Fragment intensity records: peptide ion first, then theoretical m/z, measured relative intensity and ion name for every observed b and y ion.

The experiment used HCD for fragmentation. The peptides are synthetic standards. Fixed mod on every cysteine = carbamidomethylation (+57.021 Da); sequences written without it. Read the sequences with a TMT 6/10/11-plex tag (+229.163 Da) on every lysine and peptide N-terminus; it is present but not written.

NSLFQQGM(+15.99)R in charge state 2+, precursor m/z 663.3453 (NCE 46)
175.119 = 51 y1
344.213 = 44 b1
379.176 = 4 y3
431.245 = 99 b2
544.329 = 100 b3
691.398 = 53 b4
819.456 = 24 b5
947.515 = 6 b6
1004.536 = 3 b7

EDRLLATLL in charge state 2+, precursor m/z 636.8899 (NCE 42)
132.102 = 19 y1
245.186 = 36 y2
359.213 = 22 b1
372.216 = 17 b4++
428.758 = 37 b5++
464.277 = 44 b6++
474.240 = 40 b2
514.801 = 100 b7++
571.343 = 31 b8++
630.341 = 10 b3
743.425 = 4 b4
799.540 = 25 y7
856.509 = 9 b5
914.567 = 24 y8
927.546 = 9 b6
1028.594 = 10 b7

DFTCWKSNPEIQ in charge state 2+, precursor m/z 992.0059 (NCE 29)
147.076 = 5 y1
260.160 = 6 y2
345.197 = 16 b1
486.256 = 15 y4
492.266 = 5 b2
593.313 = 5 b3
648.844 = 12 b6++
692.360 = 9 b7++
749.382 = 54 b8++
753.344 = 5 b4
797.908 = 5 b9++
862.429 = 100 b10++
918.971 = 63 b11++
939.423 = 3 b5
1044.589 = 4 y7
1230.668 = 2 y8
1296.681 = 4 b6
1383.713 = 2 b7
1390.699 = 2 y9
1491.746 = 2 y10
1497.756 = 8 b8
1638.815 = 1 y11

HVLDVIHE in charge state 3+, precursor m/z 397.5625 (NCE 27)
148.060 = 6 y1
184.118 = 12 b1++
233.652 = 10 b2++
285.119 = 50 y2
290.194 = 4 b3++
347.708 = 27 b4++
363.195 = 2 y6++
367.229 = 100 b1
397.242 = 29 b5++
398.203 = 8 y3
466.298 = 52 b2
497.272 = 7 y4
522.314 = 1 b7++
612.299 = 36 y5
694.409 = 13 b4
725.383 = 13 y6
793.477 = 12 b5
906.561 = 3 b6

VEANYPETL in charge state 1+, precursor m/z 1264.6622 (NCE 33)
233.150 = 1 y2
329.239 = 19 b1
458.281 = 37 b2
459.245 = 12 y4
529.318 = 27 b3
622.308 = 4 y5
643.361 = 100 b4
806.425 = 64 b5
903.477 = 3 b6
1032.520 = 9 b7
1133.568 = 5 b8

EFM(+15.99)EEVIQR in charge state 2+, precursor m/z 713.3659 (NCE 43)
175.119 = 100 y1
303.178 = 15 y2
359.213 = 87 b1
416.262 = 13 y3
506.281 = 37 b2
515.330 = 34 y4
644.373 = 21 y5
653.317 = 6 b3
773.415 = 15 y6
782.359 = 7 b4
911.402 = 11 b5
1010.470 = 6 b6

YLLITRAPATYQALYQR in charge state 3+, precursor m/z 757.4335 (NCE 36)
175.119 = 100 y1
303.178 = 9 y2
393.234 = 29 b1
466.241 = 11 y3
495.321 = 43 b6++
506.318 = 31 b2
614.884 = 11 b9++
619.402 = 40 b3
650.362 = 23 y5
665.408 = 23 b10++
732.486 = 31 b4
746.940 = 17 b11++
769.907 = 9 y13++
778.421 = 20 y6
810.969 = 46 b12++
826.449 = 20 y14++
846.488 = 74 b13++
882.991 = 31 y15++
903.030 = 46 b14++
939.533 = 66 y16++
941.484 = 29 y7
984.561 = 17 b15++
1042.532 = 23 y8
1048.591 = 40 b16++
1113.569 = 14 y9
1210.621 = 54 y10
1281.659 = 31 y11

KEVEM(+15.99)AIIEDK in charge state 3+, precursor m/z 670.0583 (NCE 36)
294.218 = 3 b1++
358.739 = 39 b2++
367.218 = 2 y4++
376.276 = 73 y1
408.273 = 23 b3++
472.794 = 79 b4++
491.303 = 43 y2
546.312 = 51 b5++
581.831 = 69 b6++
587.428 = 4 b1
620.345 = 87 y3
638.373 = 35 b7++
694.915 = 10 b8++
716.471 = 9 b2
733.429 = 100 y4
759.436 = 4 b9++
816.950 = 5 b10++
846.513 = 29 y5
917.551 = 24 y6
944.582 = 14 b4
1064.586 = 2 y7
1091.617 = 3 b5
1162.654 = 4 b6
1193.629 = 2 y8
1275.738 = 3 b7
1632.892 = 3 b10

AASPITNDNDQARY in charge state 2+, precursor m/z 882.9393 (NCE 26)
301.207 = 40 b1
338.182 = 3 y2
372.244 = 50 b2
409.219 = 6 y3
459.276 = 89 b3
537.278 = 100 y4
652.305 = 3 y5
653.805 = 4 y11++
669.413 = 21 b5
697.321 = 2 y12++
766.348 = 55 y6
770.461 = 7 b6
792.402 = 31 b13++
995.418 = 3 y8
999.531 = 24 b8
1096.465 = 3 y9
1113.574 = 1 b9
1228.601 = 7 b10
1306.602 = 4 y11

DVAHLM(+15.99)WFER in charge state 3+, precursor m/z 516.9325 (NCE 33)
175.119 = 23 y1
304.162 = 4 y2
326.684 = 97 b4++
345.197 = 11 b1
383.226 = 22 b5++
392.676 = 1 y5++
444.266 = 18 b2
449.218 = 3 y6++
451.230 = 13 y3
456.744 = 17 b6++
515.303 = 100 b3
517.747 = 4 y7++
549.784 = 3 b7++
602.800 = 1 y9++
623.318 = 1 b8++
637.309 = 30 y4
652.362 = 26 b4
687.839 = 2 b9++
765.446 = 2 b5
784.345 = 11 y5
897.429 = 5 y6